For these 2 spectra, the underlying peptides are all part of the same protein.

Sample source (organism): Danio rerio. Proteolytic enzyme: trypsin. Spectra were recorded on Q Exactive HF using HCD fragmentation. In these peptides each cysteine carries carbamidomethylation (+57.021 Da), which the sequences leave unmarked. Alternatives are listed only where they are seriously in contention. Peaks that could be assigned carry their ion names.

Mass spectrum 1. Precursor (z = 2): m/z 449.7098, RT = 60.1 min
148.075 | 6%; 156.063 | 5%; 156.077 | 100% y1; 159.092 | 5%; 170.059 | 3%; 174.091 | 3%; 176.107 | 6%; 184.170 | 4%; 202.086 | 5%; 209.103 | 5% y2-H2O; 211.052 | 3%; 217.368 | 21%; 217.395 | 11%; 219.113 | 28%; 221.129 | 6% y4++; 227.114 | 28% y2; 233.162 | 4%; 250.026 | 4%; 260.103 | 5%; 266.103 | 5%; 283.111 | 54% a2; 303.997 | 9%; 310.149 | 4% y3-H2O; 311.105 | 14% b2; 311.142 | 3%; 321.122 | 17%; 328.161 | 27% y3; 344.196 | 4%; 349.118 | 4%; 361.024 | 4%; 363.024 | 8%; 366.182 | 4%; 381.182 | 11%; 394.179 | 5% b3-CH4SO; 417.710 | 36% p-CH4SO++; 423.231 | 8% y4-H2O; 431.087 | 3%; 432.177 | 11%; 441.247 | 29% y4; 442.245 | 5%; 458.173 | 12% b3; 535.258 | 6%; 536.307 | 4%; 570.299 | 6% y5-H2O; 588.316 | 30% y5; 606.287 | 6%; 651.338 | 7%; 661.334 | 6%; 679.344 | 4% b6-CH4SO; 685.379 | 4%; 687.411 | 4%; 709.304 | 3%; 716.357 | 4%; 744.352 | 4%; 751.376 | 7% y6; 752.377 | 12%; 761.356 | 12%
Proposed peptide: M[Oxidation]YFLTAH (99%)

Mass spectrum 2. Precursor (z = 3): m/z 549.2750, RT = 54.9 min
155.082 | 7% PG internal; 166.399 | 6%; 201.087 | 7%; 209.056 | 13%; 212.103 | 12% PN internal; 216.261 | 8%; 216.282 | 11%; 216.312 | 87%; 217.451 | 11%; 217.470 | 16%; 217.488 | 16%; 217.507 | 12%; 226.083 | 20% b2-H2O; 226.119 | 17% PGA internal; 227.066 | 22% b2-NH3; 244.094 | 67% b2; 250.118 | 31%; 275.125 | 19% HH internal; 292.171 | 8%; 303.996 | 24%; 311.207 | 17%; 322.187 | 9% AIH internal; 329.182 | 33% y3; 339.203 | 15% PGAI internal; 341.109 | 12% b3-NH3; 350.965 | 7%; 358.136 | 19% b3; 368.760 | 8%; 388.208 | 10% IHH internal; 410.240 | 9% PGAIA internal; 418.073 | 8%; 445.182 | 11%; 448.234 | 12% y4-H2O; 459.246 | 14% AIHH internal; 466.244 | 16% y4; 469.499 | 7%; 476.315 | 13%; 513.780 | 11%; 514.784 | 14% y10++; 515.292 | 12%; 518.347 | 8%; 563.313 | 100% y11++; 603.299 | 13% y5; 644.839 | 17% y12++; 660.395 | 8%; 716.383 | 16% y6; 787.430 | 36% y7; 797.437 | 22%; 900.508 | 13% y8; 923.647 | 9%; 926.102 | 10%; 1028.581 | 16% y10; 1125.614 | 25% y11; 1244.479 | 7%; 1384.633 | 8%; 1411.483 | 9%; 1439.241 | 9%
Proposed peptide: DQNYPGAIAIHHPNV (99%)

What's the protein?
Protease 1 (P15636, Achromobacter lyticus).

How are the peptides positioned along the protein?
MYFLTAH (255-261), DQNYPGAIAIHHPNV (343-357).

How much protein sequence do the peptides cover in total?
22 of 653 residues covered (3%).